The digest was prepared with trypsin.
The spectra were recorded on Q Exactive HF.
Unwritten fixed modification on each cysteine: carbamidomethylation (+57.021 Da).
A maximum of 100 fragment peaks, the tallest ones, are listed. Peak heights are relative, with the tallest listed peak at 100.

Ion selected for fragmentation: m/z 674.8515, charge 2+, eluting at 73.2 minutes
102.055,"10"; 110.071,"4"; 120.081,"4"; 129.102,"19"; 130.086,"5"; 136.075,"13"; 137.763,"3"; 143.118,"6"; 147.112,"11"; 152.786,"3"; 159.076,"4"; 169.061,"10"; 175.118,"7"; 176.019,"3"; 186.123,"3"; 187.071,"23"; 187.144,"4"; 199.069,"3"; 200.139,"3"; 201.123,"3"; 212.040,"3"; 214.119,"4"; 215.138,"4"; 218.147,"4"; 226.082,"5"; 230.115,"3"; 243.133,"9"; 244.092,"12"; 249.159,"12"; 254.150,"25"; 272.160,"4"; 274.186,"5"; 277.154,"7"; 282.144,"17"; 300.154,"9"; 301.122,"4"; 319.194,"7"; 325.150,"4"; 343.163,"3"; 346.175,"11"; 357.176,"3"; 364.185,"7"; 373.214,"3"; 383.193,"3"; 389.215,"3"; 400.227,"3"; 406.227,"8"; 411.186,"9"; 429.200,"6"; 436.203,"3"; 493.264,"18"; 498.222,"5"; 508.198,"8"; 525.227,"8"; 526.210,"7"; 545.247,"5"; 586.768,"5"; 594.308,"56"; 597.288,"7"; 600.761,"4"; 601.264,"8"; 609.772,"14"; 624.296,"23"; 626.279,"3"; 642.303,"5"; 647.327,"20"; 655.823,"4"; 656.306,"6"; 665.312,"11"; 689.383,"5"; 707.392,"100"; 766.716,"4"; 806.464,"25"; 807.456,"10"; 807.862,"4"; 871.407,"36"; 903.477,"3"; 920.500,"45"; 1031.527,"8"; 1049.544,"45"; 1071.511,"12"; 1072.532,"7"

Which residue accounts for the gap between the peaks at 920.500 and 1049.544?
The step is 129.044; glutamate (E) has residue mass 129.043 and matches it.

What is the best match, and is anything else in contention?
#1 EGIENVITSSTAK (firm)

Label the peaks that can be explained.
102.055 [a1], 129.102 [y1-H2O], 130.086 [y1-NH3], 147.112 [y1], 159.076 [a2], 169.061 [b2-H2O], 186.123 [internal NV-CO], 187.071 [b2], 187.144 [internal IT-CO], 200.139 [y2-H2O], 201.123 [y2-NH3], 214.119 [internal NV], 215.138 [internal IT], 218.147 [y2], 226.082 [internal EN-H2O], 243.133 [internal IE], 244.092 [internal EN], 272.160 [a3], 282.144 [b3-H2O], 300.154 [b3], 319.194 [y3], 325.150 [internal ENV-H2O], 343.163 [internal ENV], 357.176 [internal IEN], 406.227 [y4], 411.186 [b4-H2O], 429.200 [b4], 493.264 [y5], 525.227 [b5-H2O], 526.210 [b5-NH3], 594.308 [y6], 624.296 [b6-H2O], 642.303 [b6], 689.383 [y7-H2O], 707.392 [y7], 806.464 [y8], 903.477 [y9-NH3], 920.500 [y9], 1031.527 [y10-H2O], 1049.544 [y10]

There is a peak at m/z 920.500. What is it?
m/z 920.500 is assigned as y9, that is, the last 9 residues (NVITSSTAK), charge 1+.

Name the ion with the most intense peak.
That's y7 at m/z 707.392, in other words the last 7 residues (ITSSTAK), charge 1+.

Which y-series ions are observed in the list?
y1, y2, y3, y4, y5, y6, y7, y8, y9 and y10.